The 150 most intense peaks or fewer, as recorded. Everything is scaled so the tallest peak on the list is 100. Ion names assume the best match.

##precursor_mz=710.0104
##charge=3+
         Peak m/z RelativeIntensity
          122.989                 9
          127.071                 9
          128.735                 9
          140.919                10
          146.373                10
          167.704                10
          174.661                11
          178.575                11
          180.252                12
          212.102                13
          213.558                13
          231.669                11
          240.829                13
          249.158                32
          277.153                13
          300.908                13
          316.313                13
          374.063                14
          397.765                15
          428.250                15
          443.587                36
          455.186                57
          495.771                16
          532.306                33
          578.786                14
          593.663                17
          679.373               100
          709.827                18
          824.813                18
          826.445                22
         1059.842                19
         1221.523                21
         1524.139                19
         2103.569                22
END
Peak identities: 679.37 [y6], 455.19 [int. PNQD], 532.31 [y5], 249.16 [a2], 826.45 [y7], 277.15 [b2]
Proposed peptide: LYPNQDPTMNQFFANSLK, 60% / other, 40%

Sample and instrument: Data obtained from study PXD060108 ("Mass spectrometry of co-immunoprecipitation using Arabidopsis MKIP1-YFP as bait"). The sample was sourced from Arabidopsis thaliana. Experimental condition: strain: Col-0; extract: anti-YFP co-immunoprecipitate. Proteolytic enzyme: trypsin. Tandem mass spectra were obtained on Q Exactive. Fragments with a clear isotope pattern were recalculated as singly charged ions.